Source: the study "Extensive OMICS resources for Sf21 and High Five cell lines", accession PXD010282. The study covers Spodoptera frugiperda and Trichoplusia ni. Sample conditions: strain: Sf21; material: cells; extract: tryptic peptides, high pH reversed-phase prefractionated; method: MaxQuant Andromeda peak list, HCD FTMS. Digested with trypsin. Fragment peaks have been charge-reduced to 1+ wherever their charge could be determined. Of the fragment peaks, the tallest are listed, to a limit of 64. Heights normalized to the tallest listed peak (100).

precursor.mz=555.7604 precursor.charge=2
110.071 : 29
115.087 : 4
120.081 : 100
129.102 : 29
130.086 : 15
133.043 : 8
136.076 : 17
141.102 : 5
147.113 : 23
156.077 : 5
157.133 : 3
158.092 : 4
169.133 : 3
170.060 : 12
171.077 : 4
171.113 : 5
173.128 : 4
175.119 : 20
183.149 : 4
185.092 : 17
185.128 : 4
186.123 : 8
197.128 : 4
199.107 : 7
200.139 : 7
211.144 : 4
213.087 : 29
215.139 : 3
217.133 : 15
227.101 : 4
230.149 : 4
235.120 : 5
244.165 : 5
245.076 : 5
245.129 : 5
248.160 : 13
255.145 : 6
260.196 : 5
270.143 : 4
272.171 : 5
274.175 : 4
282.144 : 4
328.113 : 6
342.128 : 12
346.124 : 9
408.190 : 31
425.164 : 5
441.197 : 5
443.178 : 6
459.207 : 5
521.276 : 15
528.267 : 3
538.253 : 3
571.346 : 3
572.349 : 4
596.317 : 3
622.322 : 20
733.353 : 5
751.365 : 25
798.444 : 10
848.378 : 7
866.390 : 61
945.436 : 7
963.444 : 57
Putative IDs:
1. FPDETLC[+57.0215]TK	99%
Bond coverage: 8 of 8
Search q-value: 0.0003
Precursor neutral mass: 1109.506 Da
Peaks accounted for:
ion	m/z
imm(F)	120.081
y7	866.390
y8	963.444
y3	408.190
y1-H2O	129.102
internal-PD	213.087
y6	751.365
y1	147.113
y5	622.322
internal-PD-CO	185.092
y4	521.276
y1-NH3	130.086
a2	217.133
y2	248.160
internal-PDE	342.128
internal-DET	346.124
imm(C(cam))	133.043
y7-H2O	848.378
y8-H2O	945.436
internal-PDET	443.178
internal-DET-H2O	328.113
b2	245.129
y6-H2O	733.353
internal-DE	245.076
internal-DETL	459.207
internal-TL-H2O	197.128
y2-H2O	230.149
internal-TL	215.139